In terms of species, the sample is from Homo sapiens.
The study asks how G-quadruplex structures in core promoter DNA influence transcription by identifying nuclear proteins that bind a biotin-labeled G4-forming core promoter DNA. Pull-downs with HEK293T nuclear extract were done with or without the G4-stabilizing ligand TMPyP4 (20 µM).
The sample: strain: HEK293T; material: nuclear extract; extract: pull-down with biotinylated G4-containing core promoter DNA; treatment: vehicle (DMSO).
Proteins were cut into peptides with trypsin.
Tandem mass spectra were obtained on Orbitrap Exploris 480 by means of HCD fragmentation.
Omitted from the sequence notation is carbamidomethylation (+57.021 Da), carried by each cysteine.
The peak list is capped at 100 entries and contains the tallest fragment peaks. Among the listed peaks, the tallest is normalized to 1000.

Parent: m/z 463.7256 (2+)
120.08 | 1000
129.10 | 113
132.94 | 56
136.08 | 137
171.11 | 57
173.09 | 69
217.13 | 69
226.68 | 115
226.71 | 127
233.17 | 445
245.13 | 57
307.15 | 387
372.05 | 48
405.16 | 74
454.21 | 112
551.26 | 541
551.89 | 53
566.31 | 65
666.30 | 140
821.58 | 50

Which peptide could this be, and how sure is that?
FIDPFCK
Assignment confidence: secure, 98%
Lower-ranked matches: nothing close

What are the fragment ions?
m/z 120.08: imm. F
m/z 129.10: y1-H2O
m/z 217.13: int. PF-CO
m/z 233.17: a2
m/z 245.13: int. PF
m/z 307.15: y2
m/z 405.16: int. PFC
m/z 454.21: y3
m/z 551.26: y4
m/z 666.30: y5

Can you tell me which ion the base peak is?
The m/z 120.08 peak is imm. F, meaning the immonium ion of phenylalanine.

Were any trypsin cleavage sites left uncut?
Zero missed sites.